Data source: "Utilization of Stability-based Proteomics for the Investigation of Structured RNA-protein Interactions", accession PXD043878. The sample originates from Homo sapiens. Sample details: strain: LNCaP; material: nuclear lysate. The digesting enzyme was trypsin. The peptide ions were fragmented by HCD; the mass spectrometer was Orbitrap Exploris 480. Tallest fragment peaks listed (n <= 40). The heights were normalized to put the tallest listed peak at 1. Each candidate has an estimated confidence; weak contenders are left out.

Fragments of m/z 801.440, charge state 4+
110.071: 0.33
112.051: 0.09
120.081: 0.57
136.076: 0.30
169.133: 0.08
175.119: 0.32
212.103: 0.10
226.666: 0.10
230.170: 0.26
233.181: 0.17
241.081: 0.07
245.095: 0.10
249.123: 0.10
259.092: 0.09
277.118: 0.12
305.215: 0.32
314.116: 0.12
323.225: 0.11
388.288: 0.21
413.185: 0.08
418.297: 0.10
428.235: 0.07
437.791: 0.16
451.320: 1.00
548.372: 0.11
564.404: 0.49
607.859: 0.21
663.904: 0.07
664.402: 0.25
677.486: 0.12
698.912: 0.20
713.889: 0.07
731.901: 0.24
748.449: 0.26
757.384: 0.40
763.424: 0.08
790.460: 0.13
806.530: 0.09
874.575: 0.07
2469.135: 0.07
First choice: [TMTpro]-K[TMTpro]HPNEIC[Dioxidation]VPM[Oxidation]SVEFEELLK[TMTpro]
Estimated probability: 40%
Also possible: another sequence or form (60%)
Measured neutral mass: 3201.731 Da
Labelled peaks: 110.071 -> immonium H | 120.081 -> immonium F | 212.103 -> int(PN) | 241.081 -> int(EE-18) | 245.095 -> int(PM[Oxidation]) | 249.123 -> int(EF-28) | 259.092 -> int(EE) | 277.118 -> int(EF) | 305.215 -> whole tag | 437.791 -> b2^2 | 451.320 -> y1 | 564.404 -> y2 | 607.859 -> b5^2 | 664.402 -> b6^2 | 677.486 -> y3 | 731.901 -> b7^2 | 806.530 -> y4 | 874.575 -> b2